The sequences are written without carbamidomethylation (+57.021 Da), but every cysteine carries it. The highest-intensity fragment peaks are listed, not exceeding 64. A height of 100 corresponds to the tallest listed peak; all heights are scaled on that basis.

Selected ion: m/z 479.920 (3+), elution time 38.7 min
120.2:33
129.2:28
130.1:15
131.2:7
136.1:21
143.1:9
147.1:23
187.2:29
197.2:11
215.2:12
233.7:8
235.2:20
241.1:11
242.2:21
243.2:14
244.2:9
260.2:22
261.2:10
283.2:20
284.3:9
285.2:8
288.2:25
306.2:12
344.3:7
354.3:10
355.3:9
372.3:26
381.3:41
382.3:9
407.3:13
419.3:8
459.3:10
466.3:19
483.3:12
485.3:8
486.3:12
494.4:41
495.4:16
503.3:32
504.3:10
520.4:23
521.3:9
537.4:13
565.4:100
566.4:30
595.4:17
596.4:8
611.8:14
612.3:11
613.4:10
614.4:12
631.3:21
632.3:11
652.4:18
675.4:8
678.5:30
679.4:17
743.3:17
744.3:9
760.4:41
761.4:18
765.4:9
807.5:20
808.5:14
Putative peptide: KNEMQEIASFIK
Reliability: very strong, 99%
Molecular formula: C63H104N16O20S
Explained intensity: 52%
Bonds covered: 8 of 11
Source protein: Serine hydroxymethyltransferase (glyA, A9A3Y9)
Measured neutral mass: 1436.738 Da
Fragment annotation: {"565.4": "y5", "494.4": "y4", "760.4": "b6", "120.2": "imm F", "503.3": "b4", "678.5": "y6", "566.4": "y5 iso1", "129.2": "y1-18", "147.1": "y1", "260.2": "y2", "242.2": "y2-18", "631.3": "b5", "807.5": "y7", "283.2": "y5^2", "761.4": "b6 iso1", "679.4": "y6 iso1", "495.4": "y4 iso1", "808.5": "y7 iso1", "407.3": "y3", "215.2": "a2", "632.3": "b5 iso1", "354.3": "b3-18", "504.3": "b4 iso1", "485.3": "b4-18", "344.3": "a3"}

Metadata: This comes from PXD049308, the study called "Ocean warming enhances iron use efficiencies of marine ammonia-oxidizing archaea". Sample from Nitrosopumilus maritimus SCM1. The sample: strain: SCM1; material: whole cells; medium: trace metal clean medium with 1 mM ammonia. For digestion, trypsin was used. The instrument used was Orbitrap Fusion. Fragment masses are of low resolution, good to about 0.5 m/z.